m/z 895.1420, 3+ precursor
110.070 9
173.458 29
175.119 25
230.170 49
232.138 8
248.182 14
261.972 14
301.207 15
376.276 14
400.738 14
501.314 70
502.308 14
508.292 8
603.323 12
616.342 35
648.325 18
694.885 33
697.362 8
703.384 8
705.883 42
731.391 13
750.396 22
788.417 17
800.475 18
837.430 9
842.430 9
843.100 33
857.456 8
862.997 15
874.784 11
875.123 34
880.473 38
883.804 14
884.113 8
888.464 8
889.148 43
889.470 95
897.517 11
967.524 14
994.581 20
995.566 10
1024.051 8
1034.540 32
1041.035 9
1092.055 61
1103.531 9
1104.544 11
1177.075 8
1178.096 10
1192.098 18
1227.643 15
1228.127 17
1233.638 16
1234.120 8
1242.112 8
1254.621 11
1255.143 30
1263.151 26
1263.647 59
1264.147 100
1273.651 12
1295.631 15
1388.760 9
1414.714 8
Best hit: (tmt)-ASNTFPTPLDVSNK(tmt)DDVAVGR and a sodium ion in place of a proton (+21.982 Da), position not fixed by the fragments, 40%
Precursor neutral mass: 2682.404 Da
Assignments:
110.070 9 ?
173.458 29 ?
175.119 25 y1
230.170 49 tag ion
232.138 8 y2
248.182 14 ?
261.972 14 ?
301.207 15 b1
376.276 14 ?
400.738 14 ?
501.314 70 y5
502.308 14 ?
508.292 8 ?
603.323 12 b4
616.342 35 y6
648.325 18 ?
694.885 33 y11^2
697.362 8 ?
703.384 8 ?
705.883 42 ?
731.391 13 ?
750.396 22 b5
788.417 17 ?
800.475 18 ?
837.430 9 ?
842.430 9 ?
843.100 33 ?
857.456 8 ?
862.997 15 ?
874.784 11 ?
875.123 34 ?
880.473 38 ?
883.804 14 ?
884.113 8 ?
888.464 8 ?
889.148 43 parent-18^3
889.470 95 parent-17^3
897.517 11 ?
967.524 14 y16^2
994.581 20 ?
995.566 10 ?
1024.051 8 ?
1034.540 32 b15^2
1041.035 9 y17^2
1092.055 61 b16^2
1103.531 9 ?
1104.544 11 ?
1177.075 8 ?
1178.096 10 ?
1192.098 18 y20^2
1227.643 15 ?
1228.127 17 ?
1233.638 16 ?
1234.120 8 ?
1242.112 8 ?
1254.621 11 ?
1255.143 30 b20^2
1263.151 26 ?
1263.647 59 ?
1264.147 100 ?
1273.651 12 ?
1295.631 15 b10
1388.760 9 y11
1414.714 8 ?

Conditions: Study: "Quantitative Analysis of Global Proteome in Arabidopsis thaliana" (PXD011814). The sample under study is from Arabidopsis thaliana. Sample details: material: seedling. Proteolytic enzyme: trypsin. Spectra were acquired by HCD fragmentation; the instrument was Q Exactive.